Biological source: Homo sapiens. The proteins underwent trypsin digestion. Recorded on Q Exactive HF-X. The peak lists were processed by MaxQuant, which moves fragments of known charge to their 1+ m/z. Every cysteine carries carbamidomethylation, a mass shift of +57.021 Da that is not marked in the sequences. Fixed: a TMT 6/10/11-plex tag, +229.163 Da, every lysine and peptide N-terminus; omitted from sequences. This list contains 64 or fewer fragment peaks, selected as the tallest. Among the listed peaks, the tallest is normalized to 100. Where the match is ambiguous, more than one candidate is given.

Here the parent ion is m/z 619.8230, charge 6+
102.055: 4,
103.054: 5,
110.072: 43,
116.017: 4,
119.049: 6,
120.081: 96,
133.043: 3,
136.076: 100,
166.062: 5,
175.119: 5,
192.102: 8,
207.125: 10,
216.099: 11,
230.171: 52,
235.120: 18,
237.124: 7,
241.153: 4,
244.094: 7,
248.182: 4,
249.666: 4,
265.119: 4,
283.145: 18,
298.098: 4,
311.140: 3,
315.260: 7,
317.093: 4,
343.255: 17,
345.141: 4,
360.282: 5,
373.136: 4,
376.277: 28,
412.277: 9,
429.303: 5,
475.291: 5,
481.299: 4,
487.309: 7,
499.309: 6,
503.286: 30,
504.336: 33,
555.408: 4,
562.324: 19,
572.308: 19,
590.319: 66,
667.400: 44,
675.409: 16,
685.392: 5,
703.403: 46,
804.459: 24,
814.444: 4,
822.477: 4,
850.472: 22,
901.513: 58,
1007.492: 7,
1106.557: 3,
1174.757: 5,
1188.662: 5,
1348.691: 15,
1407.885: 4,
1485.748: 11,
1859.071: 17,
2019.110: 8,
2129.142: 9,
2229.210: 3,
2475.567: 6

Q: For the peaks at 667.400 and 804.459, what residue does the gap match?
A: Taking the difference yields 137.059, in agreement with histidine (H), residue mass 137.059.

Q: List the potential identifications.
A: LCSLFYTNEEVAKNTHCSSLPHYQK (prob. 99%)

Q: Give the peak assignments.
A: 102.055 E immonium, 110.072 H immonium, 120.081 F immonium, 133.043 C(cam) immonium, 136.076 Y immonium, 207.125 PH-CO internal, 216.099 TN internal, 230.171 intact tag, 235.120 PH internal, 237.124 YT-CO internal, 244.094 NE internal, 265.119 YT internal, 283.145 FY-CO internal, 298.098 HC internal, 311.140 FY internal, 315.260 a1, 343.255 b1, 345.141 TNE internal, 373.136 NEE internal, 376.277 y1, 429.303 AK internal, 475.291 a2, 487.309 y2-NH3, 503.286 b2, 504.336 y2, 562.324 a3, 572.308 b3-H2O, 590.319 b3, 667.400 y3, 675.409 a4, 685.392 b4-H2O, 703.403 b4, 804.459 y4, 822.477 a5, 850.472 b5, 901.513 y5, 1188.662 y8, 1348.691 y9, 1485.748 y10, 2129.142 y14

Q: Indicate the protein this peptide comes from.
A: Matrin-3 (MATR3, P43243), residues 805 to 829.